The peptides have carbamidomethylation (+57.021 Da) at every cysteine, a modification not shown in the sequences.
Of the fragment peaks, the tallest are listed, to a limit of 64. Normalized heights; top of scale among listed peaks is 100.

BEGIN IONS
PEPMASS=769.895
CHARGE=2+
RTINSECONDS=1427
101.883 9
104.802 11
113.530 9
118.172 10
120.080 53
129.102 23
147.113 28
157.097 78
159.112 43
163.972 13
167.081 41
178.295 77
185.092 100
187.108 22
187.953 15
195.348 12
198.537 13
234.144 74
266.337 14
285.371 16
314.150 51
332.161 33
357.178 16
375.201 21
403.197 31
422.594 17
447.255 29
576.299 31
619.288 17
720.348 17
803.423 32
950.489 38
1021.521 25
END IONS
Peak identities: 147.11 [y1] | 234.14 [y2] | 447.26 [y4] | 576.30 [y5] | 803.42 [y7] | 950.49 [y8] | 1021.52 [y9] | 187.11 [b2] | 129.10 [y1-H2O] | 159.11 [a2] | 314.15 [internal PSF-H2O] | 332.16 [internal PSF] | 357.18 [internal NLE] | 375.20 [internal FNL] | 403.20 [internal PSFA] | 120.08 [imm F]
Putative peptide: VSPSFAFNLENVSK
Confidence in the match: 99%
PTMs: none; Elemental formula: C70H107N17O22; Theoretical neutral mass: 1537.7777 Da; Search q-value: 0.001; Order not fixed by the main ion series: V1-S2, P3-F5, N8-L9, N11-V12

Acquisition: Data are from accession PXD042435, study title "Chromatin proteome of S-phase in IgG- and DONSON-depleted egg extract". The sample derives from Xenopus laevis. The sample: material: egg extract replicating chromatin; fraction: band 06. The sample was digested using trypsin. MS used: Orbitrap Fusion Lumos.